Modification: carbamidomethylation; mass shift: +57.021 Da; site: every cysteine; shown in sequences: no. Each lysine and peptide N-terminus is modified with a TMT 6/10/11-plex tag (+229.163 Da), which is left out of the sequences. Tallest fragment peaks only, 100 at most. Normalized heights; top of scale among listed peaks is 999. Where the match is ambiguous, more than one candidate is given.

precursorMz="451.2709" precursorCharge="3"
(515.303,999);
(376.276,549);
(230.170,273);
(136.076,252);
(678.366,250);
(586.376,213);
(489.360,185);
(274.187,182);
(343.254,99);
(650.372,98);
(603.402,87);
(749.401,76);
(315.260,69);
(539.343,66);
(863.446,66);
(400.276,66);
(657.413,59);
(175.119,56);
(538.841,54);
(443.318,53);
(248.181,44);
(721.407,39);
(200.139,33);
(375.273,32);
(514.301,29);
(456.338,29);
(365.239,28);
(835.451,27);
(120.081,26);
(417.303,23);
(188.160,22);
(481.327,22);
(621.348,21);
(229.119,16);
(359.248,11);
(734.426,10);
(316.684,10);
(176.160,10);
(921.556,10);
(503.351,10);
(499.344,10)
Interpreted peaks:
mz,ion
376.28,y1 +K
489.36,y2 +L
603.40,y3 +N
343.25,b1 +L
400.28,b2 +G
515.30,b3 +D
678.37,b4 +Y
749.40,b5 +A
863.45,b6 +N
359.25,y1-NH3
586.38,y3-NH3
657.41,y4-NH3
315.26,a1
650.37,a4
721.41,a5
835.45,a6
136.08,immonium Y
230.17,intact tag
First choice: LGDYANLK
Chance of being right: 0.99
Molecular formula: C56[13C]8H104N12[15N]2O17 | Mass error: -0.3 ppm | Bonds covered: 7 of 7 | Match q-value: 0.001 | Species: Homo sapiens | Observed mass: 1350.791 Da

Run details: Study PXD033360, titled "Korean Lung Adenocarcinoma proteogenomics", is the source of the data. Source species: Homo sapiens. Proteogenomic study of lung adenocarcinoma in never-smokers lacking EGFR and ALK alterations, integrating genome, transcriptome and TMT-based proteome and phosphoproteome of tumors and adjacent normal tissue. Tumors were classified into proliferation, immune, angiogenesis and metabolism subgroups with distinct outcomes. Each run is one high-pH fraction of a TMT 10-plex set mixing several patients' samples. Sample conditions: material: lung tissue; clinical group: never-smoker lung adenocarcinoma without EGFR or ALK alteration; extract: tryptic peptides, high-pH reversed-phase fraction, global proteome; fraction: 11. Digest: trypsin. The fragmentation method was HCD, and the measurements were made on Q Exactive.